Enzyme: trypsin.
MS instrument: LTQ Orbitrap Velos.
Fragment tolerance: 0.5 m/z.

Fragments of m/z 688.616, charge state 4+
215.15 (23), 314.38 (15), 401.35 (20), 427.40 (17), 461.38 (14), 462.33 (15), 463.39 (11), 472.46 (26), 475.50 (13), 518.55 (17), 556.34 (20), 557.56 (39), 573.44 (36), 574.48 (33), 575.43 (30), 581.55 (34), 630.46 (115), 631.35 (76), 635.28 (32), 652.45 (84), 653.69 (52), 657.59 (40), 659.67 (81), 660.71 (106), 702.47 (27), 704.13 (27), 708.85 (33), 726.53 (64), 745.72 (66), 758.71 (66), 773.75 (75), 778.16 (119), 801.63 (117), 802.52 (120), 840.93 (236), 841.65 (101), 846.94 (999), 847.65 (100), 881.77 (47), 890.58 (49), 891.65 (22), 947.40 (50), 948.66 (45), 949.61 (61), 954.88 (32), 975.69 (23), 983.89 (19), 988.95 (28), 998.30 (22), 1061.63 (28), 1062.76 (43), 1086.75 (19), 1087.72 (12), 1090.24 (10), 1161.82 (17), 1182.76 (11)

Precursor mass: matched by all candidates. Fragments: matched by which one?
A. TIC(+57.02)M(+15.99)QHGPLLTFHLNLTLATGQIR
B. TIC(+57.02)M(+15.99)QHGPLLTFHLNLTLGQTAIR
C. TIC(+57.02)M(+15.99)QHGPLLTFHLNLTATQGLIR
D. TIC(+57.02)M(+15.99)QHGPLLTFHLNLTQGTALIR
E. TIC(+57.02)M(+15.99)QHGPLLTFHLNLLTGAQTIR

Choice D, TIC(+57.02)M(+15.99)QHGPLLTFHLNLTQGTALIR. How many b and y ions does each candidate match? 13 for A, 11 for B, 12 for C, 18 for D and 11 for E.

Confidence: probable
Identified fragments: y4 (472.46) | y5 (573.44) | y6 (630.46) | y17^2 (954.88) | y22^3 (846.94) | b2 (215.15) | b15^2 (890.58) | b18^2 (1061.63) | y12-NH3^2 (660.71)